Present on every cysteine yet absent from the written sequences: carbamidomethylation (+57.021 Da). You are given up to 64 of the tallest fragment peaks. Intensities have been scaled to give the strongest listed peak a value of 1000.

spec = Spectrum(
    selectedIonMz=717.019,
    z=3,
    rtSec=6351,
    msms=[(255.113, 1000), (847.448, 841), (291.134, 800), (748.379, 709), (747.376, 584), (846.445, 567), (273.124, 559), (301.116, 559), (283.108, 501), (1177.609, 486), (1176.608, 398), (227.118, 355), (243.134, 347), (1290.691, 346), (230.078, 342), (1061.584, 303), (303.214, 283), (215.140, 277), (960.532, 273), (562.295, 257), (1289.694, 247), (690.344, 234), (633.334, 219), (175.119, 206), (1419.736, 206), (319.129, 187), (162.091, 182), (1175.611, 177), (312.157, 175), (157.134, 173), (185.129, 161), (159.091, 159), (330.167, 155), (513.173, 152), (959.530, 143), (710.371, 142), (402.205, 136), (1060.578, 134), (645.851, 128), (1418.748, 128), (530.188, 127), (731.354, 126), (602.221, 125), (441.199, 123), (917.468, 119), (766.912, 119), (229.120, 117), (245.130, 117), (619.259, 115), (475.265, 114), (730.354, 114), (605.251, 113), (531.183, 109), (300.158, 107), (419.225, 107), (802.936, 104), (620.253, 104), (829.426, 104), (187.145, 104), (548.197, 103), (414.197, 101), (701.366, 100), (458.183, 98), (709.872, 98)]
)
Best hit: [+42.0106]-EFNDALELDTIVNASGDRK (confidence 80%); else other (confidence 20%)
Precursor neutral mass: 2148.035 Da
What each peak is: 291.134 [a2], 300.158 [DAL internal], 301.116 [b2-H2O], 303.214 [y2], 312.157 [LDT-H2O internal], 319.129 [b2], 330.167 [LDT internal], 414.197 [NDAL internal], 475.265 [y4], 530.188 [b4-H2O], 548.197 [b4], 562.295 [y5], 633.334 [y6], 730.354 [y7-NH3], 747.376 [y7], 829.426 [y8-NH3], 846.445 [y8], 959.530 [y9], 1060.578 [y10], 1175.611 [y11]

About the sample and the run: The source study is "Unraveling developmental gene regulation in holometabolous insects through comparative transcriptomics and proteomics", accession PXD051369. Sample from Bombyx mori. Sample details: material: whole animal; time: egg, freshly laid (white); stage: egg. Peptides were generated by digestion with trypsin. MS/MS on Orbitrap Exploris 480, fragmentation by HCD.